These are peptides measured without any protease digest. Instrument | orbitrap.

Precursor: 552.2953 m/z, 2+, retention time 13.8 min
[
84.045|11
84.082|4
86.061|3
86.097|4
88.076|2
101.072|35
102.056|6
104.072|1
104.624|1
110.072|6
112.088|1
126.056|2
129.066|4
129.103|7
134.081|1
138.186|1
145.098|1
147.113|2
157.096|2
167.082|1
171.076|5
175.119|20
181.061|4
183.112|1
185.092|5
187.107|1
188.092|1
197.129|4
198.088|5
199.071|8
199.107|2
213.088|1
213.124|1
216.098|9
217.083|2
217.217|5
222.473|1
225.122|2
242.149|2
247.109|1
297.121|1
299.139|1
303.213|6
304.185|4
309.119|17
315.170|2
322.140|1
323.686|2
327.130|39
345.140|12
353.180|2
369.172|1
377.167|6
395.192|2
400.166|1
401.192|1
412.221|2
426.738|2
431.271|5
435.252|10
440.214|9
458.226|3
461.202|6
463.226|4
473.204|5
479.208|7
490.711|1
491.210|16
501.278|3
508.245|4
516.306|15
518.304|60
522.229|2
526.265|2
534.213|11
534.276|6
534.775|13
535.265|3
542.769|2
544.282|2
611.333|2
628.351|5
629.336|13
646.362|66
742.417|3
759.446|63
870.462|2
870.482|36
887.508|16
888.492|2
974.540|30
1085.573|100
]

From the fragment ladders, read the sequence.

Since the precursor at m/z 552.2953 has charge 2+, its neutral mass is 1102.576 Da.

y series, read from the C-terminus, beginning at water plus a proton (19.018):
y1 175.119: +156.101 = R
y2 303.213: +128.094 = K
y3 431.271: +128.058 = Q
y4 518.304: +87.033 = S
y5 646.362: +128.058 = Q
y6 759.446: +113.084 = L/I
y7 887.508: +128.062 = Q
y8 974.540: +87.032 = S
Taking the last y ion from MH+ leaves 129.04 = E

b series, N-terminal end first, starting from the mass of a proton (1.007):
b2 217.083: +216.076 = perhaps C + L/I, or D + T, or E + S (order unknown)
b3 345.140: +128.057 = Q
b4 458.226: +113.086 = L/I

Answer: the peptide is ESQLQSQKR, with calculated mass 1102.573 Da. These steps cannot tell L from I.

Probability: 99%
Ions assigned:
175.119 y1
303.213 y2
431.271 y3
518.304 y4
646.362 y5
323.686 y5 2+
759.446 y6
887.508 y7
974.540 y8
217.083 b2
345.140 b3
458.226 b4
501.278 y4-NH3
628.351 y5-H2O
629.336 y5-NH3
315.170 y5-NH3 2+
742.417 y6-NH3
870.482 y7-NH3
435.252 y7-H2O 2+
199.071 b2-H2O
327.130 b3-H2O
440.214 b4-H2O
102.056 a1
198.088 internal SQ-H2O
216.098 internal SQ
242.149 internal QL
84.045 immonium E-H2O
84.082 immonium K-NH3
86.097 immonium L/I
101.072 immonium Q
112.088 immonium R-NH3